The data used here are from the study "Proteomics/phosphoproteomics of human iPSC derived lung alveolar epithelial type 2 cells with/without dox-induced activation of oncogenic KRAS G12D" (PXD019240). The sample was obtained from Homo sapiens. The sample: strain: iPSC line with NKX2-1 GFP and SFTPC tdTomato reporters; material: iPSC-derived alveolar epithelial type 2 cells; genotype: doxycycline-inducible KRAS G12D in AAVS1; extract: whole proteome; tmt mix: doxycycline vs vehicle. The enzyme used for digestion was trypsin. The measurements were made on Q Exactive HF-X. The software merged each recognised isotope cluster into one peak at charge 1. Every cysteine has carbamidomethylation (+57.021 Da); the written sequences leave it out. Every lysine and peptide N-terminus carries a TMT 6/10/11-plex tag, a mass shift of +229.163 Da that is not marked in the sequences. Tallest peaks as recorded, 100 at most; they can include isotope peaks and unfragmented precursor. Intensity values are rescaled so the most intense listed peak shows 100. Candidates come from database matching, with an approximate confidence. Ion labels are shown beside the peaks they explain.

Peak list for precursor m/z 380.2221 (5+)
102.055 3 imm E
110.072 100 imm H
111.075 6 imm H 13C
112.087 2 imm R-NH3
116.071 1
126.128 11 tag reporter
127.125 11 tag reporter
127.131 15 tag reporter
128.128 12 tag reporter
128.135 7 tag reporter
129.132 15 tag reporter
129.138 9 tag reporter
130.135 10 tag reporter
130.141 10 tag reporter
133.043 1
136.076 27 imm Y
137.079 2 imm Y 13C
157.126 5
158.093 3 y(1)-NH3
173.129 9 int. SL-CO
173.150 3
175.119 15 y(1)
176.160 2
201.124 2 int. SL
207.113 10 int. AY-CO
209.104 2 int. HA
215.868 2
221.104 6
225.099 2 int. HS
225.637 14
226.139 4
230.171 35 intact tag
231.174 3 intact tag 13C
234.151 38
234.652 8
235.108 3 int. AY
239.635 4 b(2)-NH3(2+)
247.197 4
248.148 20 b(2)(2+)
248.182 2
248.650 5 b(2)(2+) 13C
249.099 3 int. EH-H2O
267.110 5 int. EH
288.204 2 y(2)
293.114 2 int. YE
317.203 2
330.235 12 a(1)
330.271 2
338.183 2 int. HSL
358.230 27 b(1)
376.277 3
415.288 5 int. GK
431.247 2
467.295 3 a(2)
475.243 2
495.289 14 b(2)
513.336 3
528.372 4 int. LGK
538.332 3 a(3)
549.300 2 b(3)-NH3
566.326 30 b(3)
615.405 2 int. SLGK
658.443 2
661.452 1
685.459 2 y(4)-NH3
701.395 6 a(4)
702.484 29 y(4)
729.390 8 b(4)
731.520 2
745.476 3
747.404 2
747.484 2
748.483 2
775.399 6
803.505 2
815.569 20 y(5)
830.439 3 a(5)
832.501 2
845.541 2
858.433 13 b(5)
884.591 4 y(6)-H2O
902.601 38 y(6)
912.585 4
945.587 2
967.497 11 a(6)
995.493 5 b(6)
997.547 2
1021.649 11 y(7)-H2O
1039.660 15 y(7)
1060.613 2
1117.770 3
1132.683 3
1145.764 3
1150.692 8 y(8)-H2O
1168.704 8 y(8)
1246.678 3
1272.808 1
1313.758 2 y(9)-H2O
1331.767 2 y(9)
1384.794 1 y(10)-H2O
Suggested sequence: QHAYEHSLGKLR
Chance of being right: 99%
PTMs: only the fixed ones
Source protein: Perilipin-3 (PLIN3, O60664)
Location: 248-259
Taxon: Homo sapiens
Neutral mass: 1896.074 Da